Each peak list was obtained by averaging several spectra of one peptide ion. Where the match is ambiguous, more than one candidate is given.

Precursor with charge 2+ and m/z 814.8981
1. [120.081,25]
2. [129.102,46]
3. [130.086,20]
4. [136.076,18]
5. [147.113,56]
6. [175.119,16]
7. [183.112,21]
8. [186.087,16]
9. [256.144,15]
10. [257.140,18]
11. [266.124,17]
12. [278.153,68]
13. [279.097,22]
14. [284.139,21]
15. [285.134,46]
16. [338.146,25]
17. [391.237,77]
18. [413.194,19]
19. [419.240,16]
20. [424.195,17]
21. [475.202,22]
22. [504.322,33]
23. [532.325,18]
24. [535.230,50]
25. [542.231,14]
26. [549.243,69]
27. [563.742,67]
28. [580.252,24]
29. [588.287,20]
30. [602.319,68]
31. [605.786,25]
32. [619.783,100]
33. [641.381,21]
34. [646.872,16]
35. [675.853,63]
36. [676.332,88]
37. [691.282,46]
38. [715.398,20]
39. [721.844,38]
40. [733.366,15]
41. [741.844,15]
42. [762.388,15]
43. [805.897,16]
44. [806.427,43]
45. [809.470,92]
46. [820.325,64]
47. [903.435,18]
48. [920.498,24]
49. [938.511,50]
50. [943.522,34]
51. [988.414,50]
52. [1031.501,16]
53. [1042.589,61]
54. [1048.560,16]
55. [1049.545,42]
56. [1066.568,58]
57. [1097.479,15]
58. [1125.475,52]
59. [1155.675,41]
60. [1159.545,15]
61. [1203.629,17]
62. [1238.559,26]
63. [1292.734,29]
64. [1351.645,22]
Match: YDFHQEPAHILMK
Estimated confidence: strong, 85%
Mods: none; Molecular formula: C75H109N19O20S; Theoretical neutral mass: 1627.7817 Da; Share of listed intensity explained: 62%; Backbone bonds with an ion: 11 of 12; Residues the ladder does not order: P7-A8
What each peak is: 619.783 -> b10(2+) | 809.470 -> y7 | 391.237 -> y3 | 602.319 -> y10(2+) | 278.153 -> y2 | 820.325 -> b6 | 675.853 -> y11(2+) | 1066.568 -> y9 | 147.113 -> y1 | 1125.475 -> b9 | 938.511 -> y8 | 988.414 -> b8 | 129.102 -> y1-H2O | 285.134 -> internal FH | 691.282 -> b5 | 1049.545 -> y9-NH3 | 504.322 -> y4 | 1238.559 -> b10 | 120.081 -> F immonium | 920.498 -> y8-H2O | 279.097 -> b2 | 1351.645 -> b11 | 641.381 -> y5 | 130.086 -> y1-NH3 | 413.194 -> internal FHQ | 136.076 -> Y immonium | 532.325 -> internal PAHIL | 257.140 -> internal FH-CO | 1203.629 -> y10 | 266.124 -> internal HQ | 805.897 -> precursor-H2O(2+) | 1048.560 -> y9-H2O | 419.240 -> internal PAHI | 733.366 -> y12(2+) | 1097.479 -> a9 | 741.844 -> b12(2+) | 542.231 -> internal FHQE

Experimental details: Organism of origin: Escherichia coli. Spectra were acquired by HCD fragmentation.